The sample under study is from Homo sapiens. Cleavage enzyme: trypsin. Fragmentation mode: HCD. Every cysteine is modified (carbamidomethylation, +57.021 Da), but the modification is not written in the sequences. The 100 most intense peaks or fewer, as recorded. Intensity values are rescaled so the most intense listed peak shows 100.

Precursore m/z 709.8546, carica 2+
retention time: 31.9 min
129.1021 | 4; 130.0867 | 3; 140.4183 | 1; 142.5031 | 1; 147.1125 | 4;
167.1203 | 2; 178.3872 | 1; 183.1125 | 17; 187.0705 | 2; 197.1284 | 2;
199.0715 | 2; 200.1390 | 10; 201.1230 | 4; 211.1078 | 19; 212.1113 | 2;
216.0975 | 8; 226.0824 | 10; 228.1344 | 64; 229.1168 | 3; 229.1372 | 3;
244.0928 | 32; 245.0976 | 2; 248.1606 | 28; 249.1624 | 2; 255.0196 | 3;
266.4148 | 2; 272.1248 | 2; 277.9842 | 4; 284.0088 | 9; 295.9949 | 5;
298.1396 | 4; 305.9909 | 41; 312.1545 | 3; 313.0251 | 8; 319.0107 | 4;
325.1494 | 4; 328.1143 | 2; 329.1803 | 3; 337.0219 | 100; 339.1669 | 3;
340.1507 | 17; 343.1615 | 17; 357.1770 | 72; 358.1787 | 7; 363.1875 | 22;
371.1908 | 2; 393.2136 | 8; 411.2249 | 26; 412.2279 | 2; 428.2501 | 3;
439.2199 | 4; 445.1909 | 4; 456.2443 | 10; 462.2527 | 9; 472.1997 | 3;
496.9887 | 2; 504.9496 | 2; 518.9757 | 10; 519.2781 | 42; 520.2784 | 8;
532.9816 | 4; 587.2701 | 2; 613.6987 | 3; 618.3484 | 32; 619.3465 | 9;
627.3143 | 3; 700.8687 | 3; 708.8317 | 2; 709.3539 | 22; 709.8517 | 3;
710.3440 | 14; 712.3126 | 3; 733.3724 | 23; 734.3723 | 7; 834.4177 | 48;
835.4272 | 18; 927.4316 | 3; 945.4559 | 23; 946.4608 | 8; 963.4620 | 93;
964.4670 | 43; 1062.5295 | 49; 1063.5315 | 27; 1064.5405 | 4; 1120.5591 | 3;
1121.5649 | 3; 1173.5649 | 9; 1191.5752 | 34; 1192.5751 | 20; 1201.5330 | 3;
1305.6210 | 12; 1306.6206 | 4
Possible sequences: {"INEVQ(deam)TDVGVDTK": "99%"}
Calculated mass: 1417.6937 Da
Precursor mass error: +0.7 ppm
Protein's organism: Homo sapiens
Measured neutral mass: 1417.695 Da
Fragment matches: y9 at 963.46 | b3 at 357.18 | b2 at 228.13 | y10 at 1062.53 | y8 at 834.42 | y9+i at 964.47 | y5 at 519.28 | y11 at 1191.58 | y6 at 618.35 | NE internal at 244.09 | y2 at 248.16 | y10+i at 1063.53 | y7 at 733.37 | y9-H2O at 945.46 | y3 at 363.19 | y11+i at 1192.58 | b2-NH3 at 211.11 | y8+i at 835.43 | b3-NH3 at 340.15 | NEV internal at 343.16 | y12 at 1305.62 | a2 at 200.14 | NE-H2O internal at 226.08 | b4 at 456.24 | y6+i at 619.35 | y11-H2O at 1173.56 | y4 at 462.25 | NE-CO internal at 216.10 | y9-H2O+i at 946.46 | y5+i at 520.28 | b3+i at 358.18 | y7+i at 734.37 | y1 at 147.11 | y12+i at 1306.62 | y1-H2O at 129.10 | EV-CO internal at 201.12 | NEV-H2O internal at 325.15 | b4-NH3 at 439.22 | y10+2i at 1064.54 | VQ(deam)TD internal at 445.19 | a3 at 329.18 | EV internal at 229.12 | a4 at 428.25 | b3-H2O at 339.17 | b2+i at 229.14 | p^2 at 709.85 | y1-NH3 at 130.09 | DVGV internal at 371.19 | NE internal+i at 245.10 | DVG internal at 272.12 | y2+i at 249.16 | b2-NH3+i at 212.11